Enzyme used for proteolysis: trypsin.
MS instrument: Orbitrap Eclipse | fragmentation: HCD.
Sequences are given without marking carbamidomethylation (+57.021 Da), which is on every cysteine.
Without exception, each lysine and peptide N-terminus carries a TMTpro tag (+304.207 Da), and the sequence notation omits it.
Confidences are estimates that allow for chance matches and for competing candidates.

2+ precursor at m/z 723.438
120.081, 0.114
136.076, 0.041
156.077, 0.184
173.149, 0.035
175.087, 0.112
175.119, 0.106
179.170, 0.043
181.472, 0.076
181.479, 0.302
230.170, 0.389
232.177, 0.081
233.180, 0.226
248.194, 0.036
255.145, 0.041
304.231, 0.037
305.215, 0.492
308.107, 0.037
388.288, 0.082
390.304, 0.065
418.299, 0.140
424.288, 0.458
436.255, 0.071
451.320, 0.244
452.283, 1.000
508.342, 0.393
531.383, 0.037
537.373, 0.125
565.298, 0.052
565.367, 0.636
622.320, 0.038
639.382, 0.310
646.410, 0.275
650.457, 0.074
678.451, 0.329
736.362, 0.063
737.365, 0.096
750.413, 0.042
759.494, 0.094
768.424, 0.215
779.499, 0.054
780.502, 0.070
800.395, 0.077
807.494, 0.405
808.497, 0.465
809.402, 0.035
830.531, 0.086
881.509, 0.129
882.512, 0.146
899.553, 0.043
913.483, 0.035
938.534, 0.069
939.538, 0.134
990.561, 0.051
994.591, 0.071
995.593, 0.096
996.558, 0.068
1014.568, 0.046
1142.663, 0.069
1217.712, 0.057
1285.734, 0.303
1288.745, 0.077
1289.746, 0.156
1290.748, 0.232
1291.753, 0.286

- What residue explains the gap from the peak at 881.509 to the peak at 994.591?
  The residue mass of leucine or isoleucine (L/I) is 113.084, which matches the gap of 113.082.

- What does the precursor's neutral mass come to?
  1444.861 Da, which is the difference m/z − 1.00728 multiplied by 2.

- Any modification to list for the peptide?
  Modifications to report: none.

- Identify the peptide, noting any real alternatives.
  FLLEMGK
Certainty: very high, 99%

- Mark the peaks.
  imm. F (120.081), tag ion (305.215), a1 (424.288), y1 (451.320), b1 (452.283), y2 (508.342), a2 (537.373), b2 (565.367), y3 (639.382), a3 (650.457), b3 (678.451), y4-18 (750.413), y4 (768.424), a4 (779.499), b4 (807.494), y5 (881.509), b5 (938.534), y6 (994.591)

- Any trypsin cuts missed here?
  Count: 0.

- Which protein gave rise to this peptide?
  Synaptic vesicle glycoprotein 2B (SV2B, Q7L1I2, Homo sapiens), residues 303 to 309; it is shared, with other genes numbering 1.